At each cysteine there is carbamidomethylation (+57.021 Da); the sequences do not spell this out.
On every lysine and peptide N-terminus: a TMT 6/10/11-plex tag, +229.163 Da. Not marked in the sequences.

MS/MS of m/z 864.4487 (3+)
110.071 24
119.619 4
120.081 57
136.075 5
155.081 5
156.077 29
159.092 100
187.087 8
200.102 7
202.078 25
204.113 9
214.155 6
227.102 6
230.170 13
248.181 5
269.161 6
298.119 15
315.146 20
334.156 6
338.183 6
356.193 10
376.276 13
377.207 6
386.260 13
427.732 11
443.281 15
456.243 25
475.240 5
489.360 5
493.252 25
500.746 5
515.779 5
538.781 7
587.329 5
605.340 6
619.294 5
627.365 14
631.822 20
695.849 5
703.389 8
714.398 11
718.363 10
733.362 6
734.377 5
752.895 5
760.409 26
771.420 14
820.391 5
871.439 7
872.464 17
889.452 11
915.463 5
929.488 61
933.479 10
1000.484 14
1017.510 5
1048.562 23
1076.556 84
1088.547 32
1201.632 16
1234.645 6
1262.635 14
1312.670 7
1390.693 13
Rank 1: GVGPSSGTGFWQIAQEGPIHSLH
ID confidence: 99%
Mods: only the fixed ones | Calculated monoisotopic mass: 2590.3131 Da | Precursor mass error: +4.3 ppm | Matched intensity: 75% | Cleavage: one end was not made by the enzyme
Peak identities: 156.077 [y1] | 269.161 [y2] | 356.193 [y3] | 493.252 [y4] | 703.389 [y6] | 760.409 [y7] | 889.452 [y8] | 1017.510 [y9] | 1088.547 [y10] | 1201.632 [y11] | 386.260 [b2] | 443.281 [b3] | 627.365 [b5] | 714.398 [b6] | 771.420 [b7] | 872.464 [b8] | 929.488 [b9] | 1076.556 [b10] | 1262.635 [b11] | 1390.693 [b12] | 338.183 [y3-H2O] | 475.240 [y4-H2O] | 871.439 [y8-H2O] | 1000.484 [y9-NH3] | 500.746 [y9-NH3++] | 1312.670 [y12-NH3] | 1048.562 [a10] | 1234.645 [a11] | 155.081 [internal GP] | 200.102 [internal AQ] | 315.146 [internal WQ] | 334.156 [internal FW] | 110.071 [Imm-H] | 120.081 [Imm-F] | 159.092 [Imm-W] | 230.170 [tag ion]

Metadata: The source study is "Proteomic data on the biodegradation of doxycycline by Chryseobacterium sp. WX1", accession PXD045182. Material from Chryseobacterium sp. P567 was analysed. Sample conditions: strain: WX1; material: cells; time: 24 h; medium: doxycycline degradation medium. Proteins were digested with trypsin. Mass spectrometer Orbitrap Exploris 480, fragmentation HCD.